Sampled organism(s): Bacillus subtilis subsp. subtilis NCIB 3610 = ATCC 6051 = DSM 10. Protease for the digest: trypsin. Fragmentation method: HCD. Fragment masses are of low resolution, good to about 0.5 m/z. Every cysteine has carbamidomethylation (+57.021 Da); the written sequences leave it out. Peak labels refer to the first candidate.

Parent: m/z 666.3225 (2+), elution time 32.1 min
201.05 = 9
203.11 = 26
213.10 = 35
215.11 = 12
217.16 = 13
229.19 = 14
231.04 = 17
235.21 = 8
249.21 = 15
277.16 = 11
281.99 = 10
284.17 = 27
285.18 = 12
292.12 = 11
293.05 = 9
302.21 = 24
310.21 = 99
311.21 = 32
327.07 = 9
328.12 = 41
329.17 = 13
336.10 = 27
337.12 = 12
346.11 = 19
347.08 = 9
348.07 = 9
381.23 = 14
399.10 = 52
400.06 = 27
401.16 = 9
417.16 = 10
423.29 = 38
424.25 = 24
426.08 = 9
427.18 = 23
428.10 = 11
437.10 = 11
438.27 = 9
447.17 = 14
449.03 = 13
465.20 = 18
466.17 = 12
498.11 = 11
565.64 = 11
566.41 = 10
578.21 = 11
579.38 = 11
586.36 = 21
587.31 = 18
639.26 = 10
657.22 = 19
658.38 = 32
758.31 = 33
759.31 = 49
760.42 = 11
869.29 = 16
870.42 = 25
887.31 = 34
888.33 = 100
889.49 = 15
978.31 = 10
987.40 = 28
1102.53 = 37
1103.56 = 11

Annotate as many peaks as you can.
{"203.11": "a2", "213.10": "b2-H2O", "231.04": "b2", "292.12": "y2-H2O", "310.21": "y2", "328.12": "b3-H2O", "346.11": "b3", "417.16": "a4", "423.29": "y3", "427.18": "b4-H2O", "586.36": "y4", "758.31": "y6", "870.42": "y7-NH3", "887.31": "y7"}

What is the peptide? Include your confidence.
ETDVETAYIYK (confident)